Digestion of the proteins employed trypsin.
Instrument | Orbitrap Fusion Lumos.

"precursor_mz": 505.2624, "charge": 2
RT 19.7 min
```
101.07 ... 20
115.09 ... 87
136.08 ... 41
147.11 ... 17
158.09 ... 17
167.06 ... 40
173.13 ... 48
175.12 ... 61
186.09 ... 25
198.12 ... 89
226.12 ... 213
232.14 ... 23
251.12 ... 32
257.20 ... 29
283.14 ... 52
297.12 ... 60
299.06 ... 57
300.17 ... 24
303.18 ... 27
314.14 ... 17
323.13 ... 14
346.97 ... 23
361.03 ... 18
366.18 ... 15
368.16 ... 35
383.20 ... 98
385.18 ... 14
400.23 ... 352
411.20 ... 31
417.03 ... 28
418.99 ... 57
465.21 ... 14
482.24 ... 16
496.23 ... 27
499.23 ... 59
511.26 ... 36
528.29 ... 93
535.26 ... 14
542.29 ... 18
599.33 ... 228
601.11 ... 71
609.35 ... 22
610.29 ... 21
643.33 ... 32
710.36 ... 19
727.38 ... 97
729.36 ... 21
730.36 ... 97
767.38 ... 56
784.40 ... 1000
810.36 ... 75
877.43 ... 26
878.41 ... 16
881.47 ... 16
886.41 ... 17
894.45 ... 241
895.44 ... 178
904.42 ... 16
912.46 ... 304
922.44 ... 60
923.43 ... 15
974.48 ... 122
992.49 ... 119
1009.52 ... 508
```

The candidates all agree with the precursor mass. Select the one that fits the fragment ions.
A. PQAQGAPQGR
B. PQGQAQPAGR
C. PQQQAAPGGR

B. The b and y ion matches total 7 for A, 15 for B and 7 for C.

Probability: 0.99
Peak annotations: {"immonium Q": 101.07, "y1-NH3": 158.09, "y1": 175.12, "internal QG": 186.09, "a2": 198.12, "b2": 226.12, "y2": 232.14, "b3": 283.14, "y6^2+": 300.17, "y3": 303.18, "internal QGQ": 314.14, "y4-NH3": 383.20, "internal QGQA": 385.18, "y4": 400.23, "b4": 411.20, "b5-NH3": 465.21, "b5": 482.24, "y5-NH3": 511.26, "y5": 528.29, "y6": 599.33, "b6": 610.29, "y7-NH3": 710.36, "y7": 727.38, "y8-NH3": 767.38, "y8": 784.40, "y9-NH3": 895.44, "y9": 912.46, "precursor": 1009.52}